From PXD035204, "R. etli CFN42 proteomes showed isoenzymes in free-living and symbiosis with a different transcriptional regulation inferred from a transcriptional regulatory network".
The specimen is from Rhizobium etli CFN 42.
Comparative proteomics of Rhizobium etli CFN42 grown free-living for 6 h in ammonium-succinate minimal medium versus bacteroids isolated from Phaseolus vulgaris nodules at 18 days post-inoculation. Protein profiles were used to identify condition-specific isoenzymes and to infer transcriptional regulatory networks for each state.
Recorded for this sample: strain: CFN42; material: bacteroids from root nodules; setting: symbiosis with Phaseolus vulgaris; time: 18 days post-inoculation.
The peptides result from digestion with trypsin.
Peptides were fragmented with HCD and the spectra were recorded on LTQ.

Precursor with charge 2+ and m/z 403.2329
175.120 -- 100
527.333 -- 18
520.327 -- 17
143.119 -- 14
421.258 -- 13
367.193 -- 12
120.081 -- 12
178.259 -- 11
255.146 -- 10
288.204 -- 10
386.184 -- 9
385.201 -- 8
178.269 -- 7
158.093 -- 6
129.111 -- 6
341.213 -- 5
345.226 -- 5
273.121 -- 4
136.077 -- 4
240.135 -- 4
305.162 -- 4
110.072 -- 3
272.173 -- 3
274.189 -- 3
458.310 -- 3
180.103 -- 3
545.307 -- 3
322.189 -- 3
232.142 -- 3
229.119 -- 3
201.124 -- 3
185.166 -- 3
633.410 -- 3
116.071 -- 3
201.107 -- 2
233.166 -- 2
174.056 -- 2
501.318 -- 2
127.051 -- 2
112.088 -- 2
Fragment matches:
175.120 y1 +R
322.189 y2 +F
421.258 y3 +V
520.327 y4 +V
633.410 y5 +I
158.093 y1-NH3
305.162 y2-NH3
201.124 int DI-CO
229.119 int DI
112.088 imm. R-NH3
120.081 imm. F
Likeliest peptide: GDIVVFR - about even, 50% or GDLVVFR - about even, 50%
The I/L forms fit the peaks equally well.
Observed mass: 804.451 Da